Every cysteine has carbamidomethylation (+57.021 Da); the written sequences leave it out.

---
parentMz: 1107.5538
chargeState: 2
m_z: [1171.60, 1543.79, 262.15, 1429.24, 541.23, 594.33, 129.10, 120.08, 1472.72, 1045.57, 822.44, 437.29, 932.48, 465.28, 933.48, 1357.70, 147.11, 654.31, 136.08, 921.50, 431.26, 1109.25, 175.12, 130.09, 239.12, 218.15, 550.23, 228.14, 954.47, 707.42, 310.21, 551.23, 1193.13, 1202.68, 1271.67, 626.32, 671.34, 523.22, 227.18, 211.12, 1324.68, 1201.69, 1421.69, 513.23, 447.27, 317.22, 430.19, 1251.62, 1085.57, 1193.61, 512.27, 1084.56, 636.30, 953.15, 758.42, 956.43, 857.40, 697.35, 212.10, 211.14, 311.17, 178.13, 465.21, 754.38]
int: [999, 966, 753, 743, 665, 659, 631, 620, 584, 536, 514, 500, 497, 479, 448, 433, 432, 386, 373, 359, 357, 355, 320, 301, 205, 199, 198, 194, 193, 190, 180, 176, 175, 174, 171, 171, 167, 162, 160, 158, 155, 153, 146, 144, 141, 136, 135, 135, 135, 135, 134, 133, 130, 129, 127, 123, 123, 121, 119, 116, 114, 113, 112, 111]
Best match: AGLSDNLADSVSYVDIYNVAK, probability 0.99
Modified residues: none
Chemical formula: C97H152N24O35
Calculated mass: 2213.0852 Da
Precursor error: +3.5 ppm
Backbone bonds with an ion: 13 of 20
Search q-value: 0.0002
Protein match: Dihydroneopterin aldolase 2 (FOLB2, Q9FM54)
Observed mass: 2213.093 Da
Matched peaks:
129.10 → y1-H2O
130.09 → y1-NH3
136.08 → immonium Y
147.11 → y1
218.15 → y2
228.14 → NL internal
311.17 → b4-H2O
317.22 → y3
430.19 → LSDN internal
431.26 → y4
541.23 → b6-NH3
594.33 → y5
654.31 → b7-NH3
671.34 → b7
707.42 → y6
822.44 → y7
857.40 → b9
921.50 → y8
1084.56 → y9
1085.57 → y9 13C
1171.60 → y10
1357.70 → y12
1472.72 → y13
1543.79 → y14

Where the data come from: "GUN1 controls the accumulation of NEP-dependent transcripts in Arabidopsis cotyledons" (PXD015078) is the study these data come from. The sample was sourced from Arabidopsis thaliana. Recorded for this sample: strain: Col-0; genotype: wild type; material: seedlings (cotyledons); treatment: none (no lincomycin); time: 6 days after sowing; extract: soluble protein fraction. Protein digestion was performed with trypsin. Measured on Q Exactive.